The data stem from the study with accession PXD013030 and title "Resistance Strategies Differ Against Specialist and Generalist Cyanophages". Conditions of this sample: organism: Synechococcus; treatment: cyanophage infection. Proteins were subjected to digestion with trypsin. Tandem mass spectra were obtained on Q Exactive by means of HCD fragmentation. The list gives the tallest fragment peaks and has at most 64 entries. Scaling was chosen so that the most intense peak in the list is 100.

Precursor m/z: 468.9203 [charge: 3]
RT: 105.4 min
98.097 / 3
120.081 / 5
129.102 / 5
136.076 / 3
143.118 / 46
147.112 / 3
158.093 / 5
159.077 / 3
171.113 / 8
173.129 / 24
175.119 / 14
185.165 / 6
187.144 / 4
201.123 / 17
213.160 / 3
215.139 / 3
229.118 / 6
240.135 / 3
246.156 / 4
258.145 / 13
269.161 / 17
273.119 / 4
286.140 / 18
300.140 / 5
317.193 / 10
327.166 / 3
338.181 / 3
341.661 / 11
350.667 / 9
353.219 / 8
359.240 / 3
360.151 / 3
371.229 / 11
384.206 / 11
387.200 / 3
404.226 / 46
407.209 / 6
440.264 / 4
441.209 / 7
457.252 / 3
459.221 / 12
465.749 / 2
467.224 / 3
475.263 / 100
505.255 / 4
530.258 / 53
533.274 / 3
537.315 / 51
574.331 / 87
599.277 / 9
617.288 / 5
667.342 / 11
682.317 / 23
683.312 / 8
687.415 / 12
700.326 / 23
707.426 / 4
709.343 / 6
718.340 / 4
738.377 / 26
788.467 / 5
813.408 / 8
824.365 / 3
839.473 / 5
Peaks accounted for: y5+ = 475.263, y6+ = 574.331, b5+ = 530.258, a1+ = 143.118, y4+ = 404.226, b7-H2O+ = 700.326, y1+ = 175.119, b2+ = 258.145, y7+ = 687.415, b4+ = 459.221, int. IVAS = 371.229, y3+ = 317.193, b6-H2O+ = 599.277, b8-H2O+ = 813.408, b1+ = 171.113, b4-H2O+ = 441.209, int. IV-CO = 185.165, b6+ = 617.288, y8+ = 788.467, y1-NH3+ = 158.093, int. TI-CO = 187.144, b7+ = 718.340, y2+ = 246.156, int. SNA = 273.119, int. SSNA = 360.151, int. IV = 213.160, y5-H2O+ = 457.252, int. AS = 159.077, b3-H2O+ = 327.166, y4-NH3+ = 387.200, int. TI = 215.139, b2-H2O+ = 240.135
Best candidate: (cam)-ISSNASTIVASAAR (confidence 0.90)
Modifications: carbamidomethylation on the N-terminus; Formula: C57H101N19O22; Theoretical neutral mass: 1403.7369 Da; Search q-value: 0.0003